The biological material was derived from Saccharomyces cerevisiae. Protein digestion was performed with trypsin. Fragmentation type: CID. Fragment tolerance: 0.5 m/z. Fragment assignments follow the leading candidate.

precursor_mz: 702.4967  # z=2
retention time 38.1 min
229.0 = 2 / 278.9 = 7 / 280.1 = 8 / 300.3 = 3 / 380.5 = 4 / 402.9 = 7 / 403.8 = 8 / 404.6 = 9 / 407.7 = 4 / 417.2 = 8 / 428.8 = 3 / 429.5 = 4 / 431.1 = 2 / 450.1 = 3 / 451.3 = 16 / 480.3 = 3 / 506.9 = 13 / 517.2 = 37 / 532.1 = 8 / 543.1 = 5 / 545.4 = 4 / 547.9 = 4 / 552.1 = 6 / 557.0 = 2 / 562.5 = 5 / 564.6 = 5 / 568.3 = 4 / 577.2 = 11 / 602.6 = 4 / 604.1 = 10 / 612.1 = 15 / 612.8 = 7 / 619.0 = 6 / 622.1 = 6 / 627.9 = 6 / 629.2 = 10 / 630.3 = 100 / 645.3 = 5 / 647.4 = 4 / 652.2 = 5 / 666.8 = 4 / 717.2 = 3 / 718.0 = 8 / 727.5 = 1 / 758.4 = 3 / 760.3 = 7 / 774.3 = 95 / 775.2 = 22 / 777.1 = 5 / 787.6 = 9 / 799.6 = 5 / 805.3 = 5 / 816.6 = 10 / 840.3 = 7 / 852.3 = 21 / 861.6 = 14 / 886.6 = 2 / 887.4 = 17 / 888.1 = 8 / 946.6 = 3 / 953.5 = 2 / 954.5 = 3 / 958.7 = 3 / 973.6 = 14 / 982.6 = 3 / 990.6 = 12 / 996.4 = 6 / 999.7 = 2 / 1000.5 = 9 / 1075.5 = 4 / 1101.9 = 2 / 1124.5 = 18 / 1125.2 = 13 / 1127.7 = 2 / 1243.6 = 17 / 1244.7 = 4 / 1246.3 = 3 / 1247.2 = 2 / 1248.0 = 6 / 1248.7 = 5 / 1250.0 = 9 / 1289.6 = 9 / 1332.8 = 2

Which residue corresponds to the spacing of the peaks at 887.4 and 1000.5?
Subtraction gives 113.1, which matches the residue mass of leucine or isoleucine (L/I) (113.1).

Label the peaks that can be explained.
451.3: y1, 517.2: b2, 612.1: b3-18, 630.3: b3, 774.3: y4, 775.2: y4 isotope, 887.4: y5, 953.5: b6, 982.6: y6-18, 1000.5: y6

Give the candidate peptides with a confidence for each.
1. [iTRAQ8plex]-VLIPLLK[iTRAQ8plex] 98%